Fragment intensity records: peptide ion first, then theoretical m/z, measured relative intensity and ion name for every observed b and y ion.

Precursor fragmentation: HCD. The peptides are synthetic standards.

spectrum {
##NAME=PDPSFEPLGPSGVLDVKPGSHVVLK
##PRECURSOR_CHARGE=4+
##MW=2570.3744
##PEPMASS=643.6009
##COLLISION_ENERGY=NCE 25
m/z	abundance	Ion
147.113	1.8	y1
213.087	11.1	b2
260.197	1.8	y2
310.140	0.9	b3
359.265	1.6	y3
397.172	5.7	b4
418.753	6.6	y8++
431.263	1.0	y12+++
482.801	1.6	y9++
483.293	2.1	y14+++
512.303	0.8	y15+++
532.335	12.5	y10++
544.240	15.1	b5
544.654	86.7	y16+++
563.661	62.3	y17+++
589.848	6.9	y11++
633.707	88.0	y19+++
646.390	20.3	y12++
673.283	92.3	b6
676.721	1.8	y20+++
695.924	5.5	y13++
724.435	17.5	y14++
767.951	16.6	y15++
770.336	8.2	b7
787.106	9.6	y23+++
816.478	78.3	y16++
836.499	18.1	y8
844.988	100.0	y17++
883.420	19.6	b8
901.530	10.3	y18++
940.441	18.6	b9
950.057	14.1	y19++
964.594	1.3	y9
1063.662	2.3	y10
1181.547	1.1	b12
}

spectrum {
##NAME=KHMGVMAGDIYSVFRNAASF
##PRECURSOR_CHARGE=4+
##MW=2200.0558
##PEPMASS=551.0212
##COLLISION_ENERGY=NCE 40
m/z	abundance	Ion
166.086	100.0	y1
253.118	30.6	y2
266.161	9.4	b2
277.149	1.8	b5++
342.670	1.9	b6++
378.188	1.7	b7++
397.202	8.4	b3
454.223	1.6	b4
464.212	14.7	b9++
520.754	4.4	b10++
553.292	12.2	b5
665.337	4.6	y6
684.332	6.4	b6
755.369	3.5	b7
812.391	12.0	b8
812.405	12.0	y7
903.943	2.5	b16++
911.473	5.0	y8
927.418	27.2	b9
998.505	4.5	y9
1040.502	9.6	b10
}

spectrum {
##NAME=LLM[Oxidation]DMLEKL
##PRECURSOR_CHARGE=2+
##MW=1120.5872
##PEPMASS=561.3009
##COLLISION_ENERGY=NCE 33
m/z	abundance	Ion
132.102	19.6	y1
227.175	43.0	b2
260.197	47.2	y2
374.211	9.3	b3
389.239	22.4	y3
448.217	8.8	y7++
489.238	5.3	b4
502.324	15.2	y4
620.278	10.6	b5
633.364	22.2	y5
733.362	3.5	b6
748.391	48.7	y6
895.426	100.0	y7
1008.510	27.3	y8
}

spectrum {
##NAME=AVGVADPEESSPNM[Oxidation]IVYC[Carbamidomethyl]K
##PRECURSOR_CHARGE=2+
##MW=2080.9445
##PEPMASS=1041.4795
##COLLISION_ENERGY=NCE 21
m/z	abundance	Ion
147.113	3.1	y1
171.113	2.3	b2
228.134	8.9	b3
307.143	20.2	y2
327.203	23.1	b4
398.240	21.7	b5
470.207	58.7	y3
513.267	73.3	b6
569.275	24.3	y4
610.320	1.1	b7
682.359	5.9	y5
739.362	8.2	b8
785.350	45.9	y13++
829.395	2.6	y6
842.863	17.8	y14++
868.405	20.1	b9
878.382	22.7	y15++
927.916	7.9	y16++
943.438	1.8	y7
955.437	16.1	b10
956.427	56.3	y17++
1040.490	38.5	y8
1042.469	18.7	b11
1127.522	28.2	y9
1214.554	31.6	y10
1253.564	2.3	b13
1343.597	12.1	y11
1400.600	3.5	b14
1472.640	3.8	y12
1513.684	11.8	b15
1569.692	100.0	y13
1612.752	29.4	b16
1684.719	26.5	y14
1755.756	19.5	y15
1775.816	9.2	b17
1935.846	2.7	b18
}

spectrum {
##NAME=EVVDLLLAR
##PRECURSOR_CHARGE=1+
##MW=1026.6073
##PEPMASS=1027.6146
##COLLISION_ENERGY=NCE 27
m/z	abundance	Ion
175.119	19.1	y1
246.156	3.1	y2
328.187	2.3	b3
359.240	2.2	y3
443.214	5.6	b4
472.324	3.5	y4
556.298	15.6	b5
585.408	100.0	y5
669.382	18.4	b6
700.435	2.8	y6
782.466	8.9	b7
853.503	3.8	b8
898.572	12.0	y8
}

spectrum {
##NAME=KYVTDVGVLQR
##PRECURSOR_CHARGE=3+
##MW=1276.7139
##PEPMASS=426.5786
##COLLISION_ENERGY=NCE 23
m/z	abundance	Ion
175.119	4.9	y1
208.634	14.0	y3++
258.169	6.3	y4++
286.679	6.5	y5++
303.178	23.3	y2
336.214	3.8	y6++
353.692	4.1	b6++
382.203	5.4	b7++
391.234	3.0	b3
416.262	100.0	y3
431.737	1.0	b8++
492.282	1.6	b4
515.330	19.0	y4
572.352	73.7	y5
607.309	78.2	b5
671.420	1.9	y6
706.377	17.1	b6
763.398	60.4	b7
862.467	16.5	b8
}

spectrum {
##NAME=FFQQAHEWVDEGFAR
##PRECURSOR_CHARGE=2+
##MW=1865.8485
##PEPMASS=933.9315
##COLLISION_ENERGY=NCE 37
m/z	abundance	Ion
175.119	31.7	y1
246.156	6.7	y2
295.144	23.4	b2
393.224	3.3	y3
397.196	1.4	y7++
423.203	20.8	b3
450.246	51.9	y4
551.261	8.0	b4
579.289	100.0	y5
622.298	8.4	b5
623.286	14.0	y10++
658.805	1.4	y11++
694.315	25.6	y6
759.357	7.5	b6
793.384	24.4	y7
860.397	3.6	y14++
888.400	6.9	b7
979.463	57.2	y8
1074.479	1.9	b8
1108.506	40.7	y9
1173.548	0.9	b9
1245.565	38.0	y10
1288.575	0.9	b10
1316.602	24.3	y11
1444.660	8.5	y12
1572.719	2.6	y13
}

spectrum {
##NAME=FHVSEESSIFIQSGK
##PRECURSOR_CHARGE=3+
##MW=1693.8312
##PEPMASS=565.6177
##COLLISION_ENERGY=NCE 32
m/z	abundance	Ion
147.113	19.5	y1
204.134	8.9	y2
266.658	1.7	y5++
285.135	23.6	b2
291.166	28.5	y3
340.192	6.8	y6++
365.164	4.5	b6++
384.203	24.5	b3
396.734	2.9	y7++
419.225	28.7	y4
452.196	3.9	b8++
471.235	5.9	b4
532.309	44.8	y5
548.288	6.5	y10++
600.278	15.3	b5
679.377	100.0	y6
729.320	24.2	b6
792.461	10.8	y7
816.352	10.7	b7
879.493	5.3	y8
903.384	19.6	b8
966.525	3.8	y9
1016.468	8.5	b9
1163.537	1.7	b10
}

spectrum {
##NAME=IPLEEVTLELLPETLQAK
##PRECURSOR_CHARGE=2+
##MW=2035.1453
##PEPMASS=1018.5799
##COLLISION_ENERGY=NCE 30
m/z	abundance	Ion
211.144	23.0	b2
218.150	7.4	y2
346.208	12.0	y3
453.271	10.5	b4
560.340	11.6	y5
582.313	26.3	b5
681.382	23.0	b6
782.429	14.6	b7
786.436	100.0	y7
899.520	24.6	y8
1012.604	26.4	y9
1024.556	20.9	b9
1137.640	20.3	b10
1141.646	30.5	y10
1254.730	10.4	y11
1355.778	37.3	y12
1454.846	17.5	y13
1583.889	10.9	y14
}

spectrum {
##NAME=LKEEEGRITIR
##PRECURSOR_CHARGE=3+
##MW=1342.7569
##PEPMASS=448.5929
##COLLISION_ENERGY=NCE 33
m/z	abundance	Ion
175.119	14.9	y1
242.186	2.9	b2
288.203	1.6	y2
358.232	11.7	y6++
371.229	1.4	b3
389.251	4.1	y3
422.754	9.9	y7++
478.264	1.6	b8++
487.275	17.9	y8++
502.335	3.4	y4
528.788	0.3	b9++
551.796	100.0	y9++
585.330	0.4	b10++
615.844	43.2	y10++
715.457	0.3	y6
1056.568	0.5	b9
}

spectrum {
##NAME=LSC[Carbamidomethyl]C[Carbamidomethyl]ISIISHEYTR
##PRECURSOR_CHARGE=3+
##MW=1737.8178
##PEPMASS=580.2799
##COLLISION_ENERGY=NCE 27
m/z	abundance	Ion
175.119	4.2	y1
201.123	24.9	b2
276.167	0.9	y2
353.169	5.2	y5++
361.154	4.0	b3
396.685	8.4	y6++
439.230	6.7	y3
453.227	8.5	y7++
509.769	7.8	y8++
521.185	4.9	b4
553.285	38.3	y9++
568.273	10.1	y4
609.828	37.2	y10++
634.269	1.7	b5
689.843	62.8	y11++
705.331	9.8	y5
769.858	89.8	y12++
792.363	34.3	y6
813.374	100.0	y13++
905.448	21.5	y7
1018.532	5.8	y8
1105.564	22.3	y9
1218.648	4.9	y10
}

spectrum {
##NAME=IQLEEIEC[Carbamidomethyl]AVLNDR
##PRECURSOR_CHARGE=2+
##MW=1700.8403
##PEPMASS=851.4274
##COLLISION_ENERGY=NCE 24
m/z	abundance	Ion
175.119	6.3	y1
242.150	100.0	b2
290.146	15.4	y2
355.234	29.3	b3
404.189	48.5	y3
484.277	20.0	b4
517.273	78.2	y4
609.793	1.4	y10++
613.319	31.6	b5
616.341	26.0	y5
674.314	0.7	y11++
687.378	21.3	y6
726.403	19.7	b6
730.856	14.8	y12++
794.885	8.6	y13++
847.409	45.1	y7
855.446	10.4	b7
976.452	78.0	y8
1015.477	5.0	b8
1086.514	12.2	b9
1089.536	43.1	y9
1185.582	20.9	b10
1218.578	38.0	y10
1298.666	5.6	b11
1347.621	44.3	y11
1412.709	0.8	b12
1460.705	73.8	y12
1527.736	0.7	b13
1588.764	0.9	y13
}